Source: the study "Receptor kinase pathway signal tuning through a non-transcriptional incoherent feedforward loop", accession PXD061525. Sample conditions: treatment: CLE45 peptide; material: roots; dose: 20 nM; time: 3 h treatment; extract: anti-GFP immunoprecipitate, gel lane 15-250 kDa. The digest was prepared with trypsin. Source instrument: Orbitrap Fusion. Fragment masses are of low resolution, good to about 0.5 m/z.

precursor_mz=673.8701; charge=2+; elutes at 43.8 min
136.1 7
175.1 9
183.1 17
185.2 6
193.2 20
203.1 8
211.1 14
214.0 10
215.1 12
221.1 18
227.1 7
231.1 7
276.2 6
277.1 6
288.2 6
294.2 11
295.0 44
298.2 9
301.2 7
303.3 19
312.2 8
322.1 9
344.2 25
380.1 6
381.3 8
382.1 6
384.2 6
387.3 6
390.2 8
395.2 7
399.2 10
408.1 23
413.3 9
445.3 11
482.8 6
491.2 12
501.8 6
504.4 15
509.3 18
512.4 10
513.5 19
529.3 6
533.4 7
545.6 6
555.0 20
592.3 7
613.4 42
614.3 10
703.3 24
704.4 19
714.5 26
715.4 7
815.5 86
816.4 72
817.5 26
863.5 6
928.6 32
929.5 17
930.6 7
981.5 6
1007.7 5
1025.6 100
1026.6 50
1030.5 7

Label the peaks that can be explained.
ion	m/z
y1	175.1
y3	387.3
y5	613.4
y6	714.5
y7	815.5
y8	928.6
y9	1025.6
y9^2	513.5
b2	221.1
b3	322.1
y9-H2O	1007.7
y10-H2O^2	555.0
b2-H2O	203.1
a2	193.2
a3	294.2
y9-H2O^2 or a5	504.4
Imm-Y	136.1
y5+i	614.3
y6+i	715.4
y8+i	929.5
y9+i	1026.6

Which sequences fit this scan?
GYTPLTTPEIVR
Confidence: firm

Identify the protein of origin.
Serine--tRNA ligase, chloroplastic/mitochondrial (OVA7, Q8RWT8), residues 263 to 274; it is shared, with other genes numbering 5.

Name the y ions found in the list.
y1, y3, y5, y6, y7, y8 and y9.